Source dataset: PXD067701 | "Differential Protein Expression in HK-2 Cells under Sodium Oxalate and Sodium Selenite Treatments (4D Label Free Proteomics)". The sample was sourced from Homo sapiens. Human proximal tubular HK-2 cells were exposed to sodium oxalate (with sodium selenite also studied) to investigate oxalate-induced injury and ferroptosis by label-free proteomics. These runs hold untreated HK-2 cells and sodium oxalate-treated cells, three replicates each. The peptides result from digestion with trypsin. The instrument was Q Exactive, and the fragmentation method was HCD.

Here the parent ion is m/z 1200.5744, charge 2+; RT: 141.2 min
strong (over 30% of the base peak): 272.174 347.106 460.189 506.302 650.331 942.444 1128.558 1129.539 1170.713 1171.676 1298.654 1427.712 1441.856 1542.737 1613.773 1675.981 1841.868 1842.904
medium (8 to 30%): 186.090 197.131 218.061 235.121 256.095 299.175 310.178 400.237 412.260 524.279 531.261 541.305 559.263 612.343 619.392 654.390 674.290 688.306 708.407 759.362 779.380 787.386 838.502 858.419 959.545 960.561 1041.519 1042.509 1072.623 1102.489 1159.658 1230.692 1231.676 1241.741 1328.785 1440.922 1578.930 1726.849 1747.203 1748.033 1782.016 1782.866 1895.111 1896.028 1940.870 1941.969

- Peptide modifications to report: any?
  Yes; carbamidomethylation on C2 and deamidation on Q16.

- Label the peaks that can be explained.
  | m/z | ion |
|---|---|
| 272.174 | y2 +PR |
| 400.237 | y3 +Q |
| 650.331 | y5 +SY |
| 779.380 | y6 +Q(deam) |
| 942.444 | y7 +Y |
| 1041.519 | y8 +V |
| 1128.558 | y9 +S |
| 1298.654 | y11 +VA |
| 1427.712 | y12 +E |
| 1542.737 | y13 +D |
| 1613.773 | y14 +A |
| 1726.849 | y15 +L |
| 1841.868 | y16 +D |
| 218.061 | b2 +GC(cam) |
| 347.106 | b3 +E |
| 460.189 | b4 +L |
| 559.263 | b5 +V |
| 674.290 | b6 +D |
| 787.386 | b7 +L |
| 858.419 | b8 +A |
| 1102.489 | b10 +DE |

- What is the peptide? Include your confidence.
  GC(cam)ELVDLADEVASVYQ(deam)SYQPR (prob. 99%)

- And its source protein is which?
  Mitochondrial antiviral-signaling protein (MAVS, Q7Z434), residues 78 to 98.

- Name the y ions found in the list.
  y2, y3, y5, y6, y7, y8, y9, y11, y12, y13, y14, y15 and y16.